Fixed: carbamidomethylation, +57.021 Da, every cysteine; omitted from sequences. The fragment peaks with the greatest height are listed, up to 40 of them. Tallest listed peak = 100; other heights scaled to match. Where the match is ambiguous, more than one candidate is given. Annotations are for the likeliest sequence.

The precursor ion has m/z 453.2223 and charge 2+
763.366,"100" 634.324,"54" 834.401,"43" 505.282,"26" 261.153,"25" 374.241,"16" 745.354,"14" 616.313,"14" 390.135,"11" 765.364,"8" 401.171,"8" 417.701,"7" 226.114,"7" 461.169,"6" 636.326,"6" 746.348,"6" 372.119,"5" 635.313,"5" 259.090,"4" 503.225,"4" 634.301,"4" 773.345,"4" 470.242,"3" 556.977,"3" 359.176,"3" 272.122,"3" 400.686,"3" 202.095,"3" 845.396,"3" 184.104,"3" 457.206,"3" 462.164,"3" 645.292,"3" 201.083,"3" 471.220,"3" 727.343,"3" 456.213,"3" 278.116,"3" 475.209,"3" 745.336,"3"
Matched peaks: 261.15: y2; 374.24: y3; 505.28: y4; 634.32: y5; 763.37: y6; 834.40: y7; 417.70: y7++; 272.12: b3; 401.17: b4; 645.29: b6; 616.31: y5-H2O; 745.35: y6-H2O; 746.35: y6-NH3; 359.18: int. MIN; 390.14: int. EEM; 461.17: int. AEEM
Potential peptides: {"AAEEMINK": "99%"}
Theoretical neutral mass: 904.4324 Da
Mass error: -2.6 ppm
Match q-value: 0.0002
Organism: Candidatus Lokiarchaeum
Precursor neutral mass: 904.430 Da

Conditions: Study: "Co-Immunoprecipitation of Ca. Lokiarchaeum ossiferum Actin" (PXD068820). Source species: Candidatus Lokiarchaeum ossiferum. Sample details: material: formaldehyde-crosslinked cell lysate; treatment: anti-Lokiactin antibody pull-down; extract: immunoprecipitation, on-bead digest. The digesting enzyme was trypsin. MS/MS acquired on timsTOF HT.